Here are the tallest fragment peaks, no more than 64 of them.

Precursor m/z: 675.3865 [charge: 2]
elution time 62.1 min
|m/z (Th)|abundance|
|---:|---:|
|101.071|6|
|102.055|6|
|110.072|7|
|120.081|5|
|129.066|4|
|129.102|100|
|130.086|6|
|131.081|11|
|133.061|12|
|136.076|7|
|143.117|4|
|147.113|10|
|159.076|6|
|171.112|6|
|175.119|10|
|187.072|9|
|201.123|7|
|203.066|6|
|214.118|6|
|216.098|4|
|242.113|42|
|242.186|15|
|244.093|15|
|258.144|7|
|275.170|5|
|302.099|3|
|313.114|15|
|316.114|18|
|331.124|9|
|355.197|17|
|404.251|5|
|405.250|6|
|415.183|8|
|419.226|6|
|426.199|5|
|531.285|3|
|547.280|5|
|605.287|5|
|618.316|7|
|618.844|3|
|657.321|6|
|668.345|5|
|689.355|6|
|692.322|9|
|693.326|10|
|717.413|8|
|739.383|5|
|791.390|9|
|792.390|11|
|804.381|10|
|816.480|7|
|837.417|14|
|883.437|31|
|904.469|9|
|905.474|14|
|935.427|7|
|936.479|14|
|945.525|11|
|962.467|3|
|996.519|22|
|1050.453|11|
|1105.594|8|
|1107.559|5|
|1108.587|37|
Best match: LKYEVEALKEK - firm, 99%
Calculated monoisotopic mass: 1348.7602 Da
Precursor error: -1.3 ppm
Bonds covered: 7 of 10
Taxon: Mus musculus
Neutral mass: 1348.758 Da
Stretches of unproven order: E6-L8, K9-E10
Annotation: 102.055 = immonium E; 129.102 = y1-H2O; 130.086 = y1-NH3; 136.076 = immonium Y; 147.113 = y1; 242.186 = b2; 258.144 = y2-H2O; 404.251 = y3; 405.250 = b3; 618.844 = y10(2+); 717.413 = y6; 816.480 = y7; 945.525 = y8; 1108.587 = y9

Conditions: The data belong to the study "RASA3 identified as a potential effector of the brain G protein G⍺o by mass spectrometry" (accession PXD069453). Organism(s): Mus musculus. Proteins were proteolysed with trypsin. Which instrument? Q Exactive Plus.